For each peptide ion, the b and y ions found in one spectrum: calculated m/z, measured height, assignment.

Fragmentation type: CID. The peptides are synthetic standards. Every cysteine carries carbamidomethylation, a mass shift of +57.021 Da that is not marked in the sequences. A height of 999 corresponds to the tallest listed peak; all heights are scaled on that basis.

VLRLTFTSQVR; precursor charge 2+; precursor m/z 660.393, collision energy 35
mz: 951.526, int: 999 y8 | mz: 838.442, int: 713 y7 | mz: 1145.668, int: 476 b10 | mz: 1046.599, int: 437 b9 | mz: 737.394, int: 415 y6 | mz: 369.201, int: 345 y6++
mz: 369.261, int: 345 b3 | mz: 590.326, int: 304 y5 | mz: 554.317, int: 303 y9++ | mz: 831.509, int: 245 b7 | mz: 583.393, int: 208 b5 | mz: 489.278, int: 208 y4
mz: 573.338, int: 196 b10++ | mz: 482.345, int: 176 b4 | mz: 918.541, int: 165 b8 | mz: 730.461, int: 140 b6 | mz: 402.246, int: 97 y3 | mz: 523.803, int: 94 b9++
mz: 416.258, int: 76 b7++ | mz: 610.859, int: 71 y10++ | mz: 213.160, int: 69 b2 | mz: 1107.627, int: 54 y9 | mz: 274.187, int: 50 y2 | mz: 476.267, int: 47 y8++
mz: 292.200, int: 7 b5++ | mz: 1220.711, int: 6 y10

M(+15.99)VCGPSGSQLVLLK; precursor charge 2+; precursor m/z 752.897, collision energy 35
mz: 629.845, int: 999 y12++ | mz: 1098.652, int: 980 y11 | mz: 1258.682, int: 808 y12 | mz: 1041.630, int: 646 y10 | mz: 373.281, int: 496 y3 | mz: 1132.513, int: 483 b11
mz: 407.142, int: 443 b3 | mz: 857.545, int: 297 y8 | mz: 1245.597, int: 254 b12 | mz: 1358.681, int: 179 b13 | mz: 472.349, int: 160 y4 | mz: 1033.444, int: 147 b10
mz: 260.197, int: 125 y2 | mz: 800.524, int: 125 y7 | mz: 247.111, int: 118 b2 | mz: 648.248, int: 106 b6 | mz: 464.163, int: 103 b4 | mz: 585.433, int: 92 y5
mz: 713.492, int: 84 y6 | mz: 521.319, int: 57 y10++ | mz: 679.379, int: 54 y13++ | mz: 944.578, int: 50 y9 | mz: 705.269, int: 36 b7 | mz: 920.360, int: 36 b9
mz: 549.830, int: 27 y11++ | mz: 1357.751, int: 17 y13 | mz: 792.302, int: 15 b8 | mz: 561.216, int: 12 b5 | mz: 429.276, int: 1 y8++

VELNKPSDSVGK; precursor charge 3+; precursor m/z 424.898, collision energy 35
mz: 587.309, int: 999 y11++ | mz: 229.118, int: 913 b2 | mz: 689.346, int: 286 y7 | mz: 390.235, int: 94 y4 | mz: 505.262, int: 63 y5 | mz: 342.202, int: 57 b3
mz: 592.294, int: 40 y6 | mz: 817.441, int: 34 y8 | mz: 204.134, int: 20 y2 | mz: 303.203, int: 15 y3 | mz: 535.280, int: 15 b10++ | mz: 456.245, int: 14 b4
mz: 584.340, int: 14 b5 | mz: 442.230, int: 13 b8++ | mz: 292.674, int: 8 b5++ | mz: 341.200, int: 7 b6++ | mz: 563.791, int: 6 b11++ | mz: 485.746, int: 6 b9++
mz: 970.484, int: 6 b9 | mz: 147.113, int: 6 y1 | mz: 253.134, int: 3 y5++ | mz: 195.621, int: 2 y4++ | mz: 768.425, int: 2 b7 | mz: 384.716, int: 2 b7++
mz: 296.650, int: 2 y6++ | mz: 931.484, int: 2 y9 | mz: 883.452, int: 1 b8 | mz: 152.105, int: 1 y3++ | mz: 681.393, int: 1 b6

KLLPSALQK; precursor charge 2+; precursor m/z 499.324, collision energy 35
mz: 643.377, int: 999 y6 | mz: 756.461, int: 558 y7 | mz: 869.545, int: 427 y8 | mz: 355.270, int: 237 b3 | mz: 851.535, int: 85 b8 | mz: 242.186, int: 76 b2
mz: 723.476, int: 57 b7 | mz: 610.392, int: 45 b6 | mz: 546.325, int: 28 y5 | mz: 378.734, int: 26 y7++ | mz: 322.192, int: 19 y6++ | mz: 388.255, int: 18 y3
mz: 275.171, int: 15 y2 | mz: 459.293, int: 13 y4 | mz: 147.113, int: 12 y1 | mz: 452.323, int: 8 b4 | mz: 539.355, int: 6 b5 | mz: 426.271, int: 5 b8++
mz: 435.276, int: 4 y8++ | mz: 362.242, int: 4 b7++ | mz: 270.181, int: 1 b5++ | mz: 230.150, int: 1 y4++ | mz: 305.700, int: 1 b6++

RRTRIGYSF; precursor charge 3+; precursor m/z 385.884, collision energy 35
mz: 370.736, int: 999 b6++ | mz: 371.698, int: 778 y6++ | mz: 570.358, int: 521 b4 | mz: 166.086, int: 520 y1 | mz: 253.118, int: 276 y2 | mz: 473.203, int: 254 y4
mz: 495.783, int: 251 b8++ | mz: 452.267, int: 191 b7++ | mz: 285.683, int: 72 b4++ | mz: 342.225, int: 53 b5++ | mz: 313.210, int: 49 b2 | mz: 422.222, int: 39 y7++
mz: 500.272, int: 35 y8++ | mz: 416.182, int: 26 y3 | mz: 157.108, int: 25 b2++ | mz: 586.287, int: 20 y5 | mz: 742.388, int: 13 y6 | mz: 414.257, int: 12 b3
mz: 843.436, int: 7 y7 | mz: 740.464, int: 7 b6 | mz: 683.442, int: 5 b5

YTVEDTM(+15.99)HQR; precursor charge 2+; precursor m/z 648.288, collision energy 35
mz: 516.232, int: 999 y8++ | mz: 932.389, int: 517 y7 | mz: 803.346, int: 490 y6 | mz: 688.320, int: 411 y5 | mz: 566.756, int: 396 y9++ | mz: 1031.458, int: 257 y8
mz: 440.236, int: 222 y3 | mz: 303.178, int: 210 y2 | mz: 608.256, int: 193 b5 | mz: 993.398, int: 128 b8 | mz: 587.272, int: 123 y4 | mz: 466.698, int: 111 y7++
mz: 265.118, int: 107 b2 | mz: 1121.457, int: 89 b9 | mz: 493.229, int: 74 b4 | mz: 402.177, int: 73 y6++ | mz: 709.304, int: 32 b6 | mz: 856.339, int: 29 b7
mz: 344.663, int: 24 y5++ | mz: 364.187, int: 16 b3 | mz: 1132.505, int: 11 y9 | mz: 497.203, int: 2 b8++

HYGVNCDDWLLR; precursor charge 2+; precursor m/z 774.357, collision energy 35
mz: 1247.584, int: 999 y10 | mz: 587.366, int: 443 y4 | mz: 961.347, int: 436 b8 | mz: 1091.494, int: 391 y8 | mz: 301.130, int: 363 b2 | mz: 705.827, int: 300 y11++
mz: 702.393, int: 224 y5 | mz: 1410.647, int: 174 y11 | mz: 846.320, int: 144 b7 | mz: 977.451, int: 126 y7 | mz: 457.219, int: 100 b4 | mz: 1190.562, int: 92 y9
mz: 817.420, int: 72 y6 | mz: 1373.594, int: 56 b11 | mz: 571.262, int: 53 b5 | mz: 401.287, int: 46 y3 | mz: 1260.510, int: 41 b10 | mz: 358.151, int: 37 b3
mz: 1147.426, int: 33 b9 | mz: 288.203, int: 22 y2 | mz: 731.293, int: 22 b6 | mz: 546.251, int: 19 y8++ | mz: 481.177, int: 16 b8++ | mz: 687.301, int: 11 b11++
mz: 630.759, int: 9 b10++ | mz: 595.785, int: 9 y9++ | mz: 489.229, int: 7 y7++ | mz: 624.296, int: 7 y10++ | mz: 366.150, int: 4 b6++ | mz: 574.217, int: 3 b9++
mz: 409.214, int: 2 y6++

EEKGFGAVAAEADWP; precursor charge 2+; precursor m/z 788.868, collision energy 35
mz: 731.336, int: 999 b14++ | mz: 1275.585, int: 69 b13 | mz: 759.331, int: 67 y7 | mz: 638.296, int: 44 b13++ | mz: 1461.664, int: 38 b14 | mz: 617.257, int: 37 y5
mz: 688.294, int: 36 y6 | mz: 719.336, int: 35 b7 | mz: 960.479, int: 34 b10 | mz: 818.404, int: 31 b8 | mz: 724.346, int: 30 y14++ | mz: 302.150, int: 30 y2
mz: 889.441, int: 29 b9 | mz: 1089.521, int: 28 b11 | mz: 1160.558, int: 20 b12 | mz: 591.277, int: 18 b5 | mz: 1190.548, int: 18 y12 | mz: 648.299, int: 14 b6
mz: 986.458, int: 13 y10 | mz: 488.214, int: 13 y4 | mz: 387.187, int: 11 b3 | mz: 858.399, int: 11 y8 | mz: 1133.526, int: 8 y11 | mz: 444.209, int: 7 b4
mz: 545.264, int: 6 b11++ | mz: 417.177, int: 5 y3 | mz: 929.436, int: 4 y9 | mz: 1318.643, int: 3 y13 | mz: 445.224, int: 3 b9++ | mz: 259.092, int: 2 b2
mz: 360.172, int: 2 b7++ | mz: 1447.685, int: 1 y14

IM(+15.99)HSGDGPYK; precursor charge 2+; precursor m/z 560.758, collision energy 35
mz: 542.239, int: 999 b5 | mz: 860.390, int: 518 y8 | mz: 464.250, int: 461 y4 | mz: 430.698, int: 373 y8++ | mz: 504.216, int: 368 y9++ | mz: 657.266, int: 269 b6
mz: 723.331, int: 250 y7 | mz: 261.127, int: 110 b2 | mz: 714.288, int: 101 b7 | mz: 485.218, int: 96 b4 | mz: 362.169, int: 94 y7++ | mz: 398.186, int: 94 b3
mz: 636.299, int: 72 y6 | mz: 974.404, int: 55 b9 | mz: 357.647, int: 27 b7++ | mz: 329.137, int: 26 b6++ | mz: 310.176, int: 25 y2 | mz: 811.340, int: 20 b8
mz: 1007.425, int: 15 y9 | mz: 318.653, int: 11 y6++ | mz: 407.229, int: 7 y3

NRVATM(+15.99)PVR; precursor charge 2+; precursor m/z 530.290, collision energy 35
mz: 395.218, int: 999 y7++ | mz: 885.461, int: 484 b8 | mz: 789.429, int: 382 y7 | mz: 689.340, int: 363 b6 | mz: 175.119, int: 352 y1 | mz: 690.360, int: 322 y6
mz: 518.276, int: 309 y4 | mz: 271.151, int: 246 b2 | mz: 371.240, int: 218 y3 | mz: 619.323, int: 155 y5 | mz: 393.700, int: 142 b7++ | mz: 441.257, int: 133 b4
mz: 542.305, int: 107 b5 | mz: 443.234, int: 90 b8++ | mz: 370.220, int: 75 b3 | mz: 345.174, int: 39 b6++ | mz: 221.132, int: 29 b4++ | mz: 310.165, int: 29 y5++
mz: 786.393, int: 27 b7 | mz: 945.530, int: 24 y8 | mz: 274.187, int: 12 y2

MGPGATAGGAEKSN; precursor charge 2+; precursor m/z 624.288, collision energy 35
mz: 530.257, int: 999 y12++ | mz: 662.310, int: 354 y7 | mz: 558.768, int: 321 y13++ | mz: 834.395, int: 317 y9 | mz: 733.348, int: 250 y8 | mz: 1028.483, int: 158 b12
mz: 605.289, int: 120 y6 | mz: 414.181, int: 120 b5 | mz: 586.265, int: 120 b7 | mz: 900.388, int: 85 b11 | mz: 515.228, int: 62 b6 | mz: 348.188, int: 55 y3
mz: 477.230, int: 52 y4 | mz: 220.093, int: 48 y2 | mz: 771.345, int: 44 b10 | mz: 548.267, int: 41 y5 | mz: 1115.515, int: 36 b13 | mz: 905.432, int: 34 y10
mz: 1116.528, int: 33 y13 | mz: 962.454, int: 26 y11 | mz: 286.122, int: 14 b3 | mz: 343.143, int: 13 b4 | mz: 1059.506, int: 8 y12 | mz: 700.308, int: 5 b9